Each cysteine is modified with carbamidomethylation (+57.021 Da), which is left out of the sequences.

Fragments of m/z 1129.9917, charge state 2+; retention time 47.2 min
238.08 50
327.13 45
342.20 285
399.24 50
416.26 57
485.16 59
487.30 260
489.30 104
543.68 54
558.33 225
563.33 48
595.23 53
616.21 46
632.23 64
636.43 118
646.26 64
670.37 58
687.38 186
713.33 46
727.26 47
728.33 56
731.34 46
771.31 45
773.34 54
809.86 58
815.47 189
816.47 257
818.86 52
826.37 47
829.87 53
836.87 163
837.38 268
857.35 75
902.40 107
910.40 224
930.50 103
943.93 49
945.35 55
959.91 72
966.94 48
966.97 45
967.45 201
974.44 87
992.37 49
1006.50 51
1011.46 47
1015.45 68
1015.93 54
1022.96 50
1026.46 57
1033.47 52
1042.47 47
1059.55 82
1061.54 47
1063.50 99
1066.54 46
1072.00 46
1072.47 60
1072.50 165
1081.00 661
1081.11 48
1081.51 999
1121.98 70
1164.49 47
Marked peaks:
- precursor-H3PO4++ isotope, 1081.51
- precursor-H3PO4++, 1081.00
- b3, 342.20
- y15-H3PO4++ isotope, 837.38
- y4, 487.30
- y5, 558.33
- y16-H3PO4++, 910.40
- y7, 815.47
- y6, 687.38
- y15-H3PO4++, 836.87
- y8, 930.50
- y9, 1059.55
- y14++, 857.35
- y3, 416.26
- y17++, 1015.93
- y3-NH3, 399.24
- y17-H3PO4++, 966.94
First choice: IDLFGS(+79.97)DNEEEDKEAAQLR (confidence 0.99)
Molecular formula: C91H144N25O40P; Calculated mass: 2257.9740 Da; Mass error: -2.3 ppm; Share of listed intensity explained: 55%; Cleavages seen: 10 of 18; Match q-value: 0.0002; From protein: Elongation factor 1-delta (EEF1D, P29692); Location: 157-175; Organism: Homo sapiens; Residues whose order the peaks leave open: I1-D2, F4-G5, S6-E10, Q17-R19

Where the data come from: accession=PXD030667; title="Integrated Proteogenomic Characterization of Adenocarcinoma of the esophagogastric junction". The sample was obtained from Homo sapiens. Digestion enzyme: trypsin. The instrument used was autoflex.